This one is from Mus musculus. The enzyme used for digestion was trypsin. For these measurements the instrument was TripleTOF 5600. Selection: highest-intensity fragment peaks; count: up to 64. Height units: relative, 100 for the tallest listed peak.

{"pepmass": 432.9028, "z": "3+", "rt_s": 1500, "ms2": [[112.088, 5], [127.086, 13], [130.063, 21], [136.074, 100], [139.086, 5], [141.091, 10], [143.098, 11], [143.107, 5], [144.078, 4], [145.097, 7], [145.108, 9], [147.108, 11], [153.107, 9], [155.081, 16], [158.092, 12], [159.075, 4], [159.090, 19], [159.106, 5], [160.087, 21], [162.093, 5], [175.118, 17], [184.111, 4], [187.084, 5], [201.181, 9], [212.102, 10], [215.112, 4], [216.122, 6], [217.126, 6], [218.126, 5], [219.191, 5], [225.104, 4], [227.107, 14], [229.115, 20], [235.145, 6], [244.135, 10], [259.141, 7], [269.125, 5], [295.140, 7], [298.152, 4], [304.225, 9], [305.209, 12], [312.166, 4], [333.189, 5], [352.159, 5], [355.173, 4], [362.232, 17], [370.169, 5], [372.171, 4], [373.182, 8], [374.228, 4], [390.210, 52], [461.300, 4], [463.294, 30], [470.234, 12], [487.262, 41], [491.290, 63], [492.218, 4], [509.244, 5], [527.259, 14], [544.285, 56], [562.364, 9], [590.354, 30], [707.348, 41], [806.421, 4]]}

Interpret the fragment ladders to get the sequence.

Given a precursor m/z of 432.9028 and a charge of 3+, the neutral mass equals 1295.687 Da.

y series | from C-terminus | start H2O + H+ (19.018):
y1 175.118: +156.100 = R
y3 333.189: +158.071 = a gap that may be A + S, or G + T (this step gives no order)
y4 390.210: +57.021 = G
y5 487.262: +97.052 = P
y6 544.285: +57.023 = G
y7 707.348: +163.063 = Y
y8 806.421: +99.073 = V
Last y ion to MH+: 490.27 = W with the terminal +304.21

b series | from N-terminus | start H+ (1.007):
b1 491.290: +490.283 = W with the terminal +304.21
b2 590.354: +99.064 = V

Together the steps give [+304.2054]-WVYGPG[gap 158.071]R, with each open stretch written as its mass.

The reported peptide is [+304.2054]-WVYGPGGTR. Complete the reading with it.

- GT: calculated 158.069, observed 158.071
Total: 1295.693 Da calculated, 1295.687 Da from the precursor.

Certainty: 99%
Peak identities: 112.088 is R-NH3 immonium, 127.086 is internal GP-CO, 136.074 is Y immonium, 155.081 is internal GP, 158.092 is y1-NH3, 159.090 is W immonium, 175.118 is y1, 212.102 is internal GPG, 244.135 is y5^2+, 259.141 is y2-NH3, 269.125 is internal GPGG, 333.189 is y3, 373.182 is y4-NH3, 390.210 is y4, 463.294 is a1, 470.234 is y5-NH3, 487.262 is y5, 491.290 is b1, 527.259 is y6-NH3, 544.285 is y6, 562.364 is a2, 590.354 is b2, 707.348 is y7, 806.421 is y8